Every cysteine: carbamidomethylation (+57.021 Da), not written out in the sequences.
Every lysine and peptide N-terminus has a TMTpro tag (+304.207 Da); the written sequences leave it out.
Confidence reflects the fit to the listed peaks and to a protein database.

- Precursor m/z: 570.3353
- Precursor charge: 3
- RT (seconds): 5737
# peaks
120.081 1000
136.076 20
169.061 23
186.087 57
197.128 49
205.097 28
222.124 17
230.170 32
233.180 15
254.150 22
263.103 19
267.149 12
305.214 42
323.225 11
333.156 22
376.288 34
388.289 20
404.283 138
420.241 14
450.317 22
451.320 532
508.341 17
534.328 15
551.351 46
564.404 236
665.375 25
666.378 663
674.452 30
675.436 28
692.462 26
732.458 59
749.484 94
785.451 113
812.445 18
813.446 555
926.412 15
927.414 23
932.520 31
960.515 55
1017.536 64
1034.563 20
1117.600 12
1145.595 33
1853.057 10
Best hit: VFDFFGQIK
Match probability: 0.99
Mods: only the fixed ones
Error: -0.3 ppm
Cleavages seen: 8 of 8
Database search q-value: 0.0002
Protein match: E3 ubiquitin-protein ligase NHLRC1 (Nhlrc1, Q6IMG5)
Residues: 197-205
Taxon: Rattus norvegicus
Neutral mass: 1707.984 Da
Residues whose order the peaks leave open: none
Peak annotations:
immonium F 120.081
int GQ 186.087
int FG 205.097
int FD 263.103
whole tag 305.214
int FGQ 333.156
a(1)+ 376.288
b(1)+ 404.283
y(1)+ 451.320
b(2)+ 551.351
y(2)+ 564.404
b(3)+ 666.378
y(3)-H2O+ 674.452
y(3)-NH3+ 675.436
y(3)+ 692.462
y(4)-NH3+ 732.458
y(4)+ 749.484
a(4)+ 785.451
b(4)+ 813.446
a(5)+ 932.520
b(5)+ 960.515
b(6)+ 1017.536
a(7)+ 1117.600
b(7)+ 1145.595

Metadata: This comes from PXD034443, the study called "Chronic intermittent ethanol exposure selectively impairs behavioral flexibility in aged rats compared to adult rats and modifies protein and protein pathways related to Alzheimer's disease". The origin of the sample is Rattus norvegicus. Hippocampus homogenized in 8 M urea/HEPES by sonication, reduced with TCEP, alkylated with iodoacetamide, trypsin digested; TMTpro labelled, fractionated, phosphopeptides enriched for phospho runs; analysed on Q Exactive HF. Experimental condition: material: hippocampus; time: young adult (8 weeks old at start); tmt mix: ethanol gavage and water gavage rats; fraction: 23. Digested with trypsin. These spectra were measured on Q Exactive HF.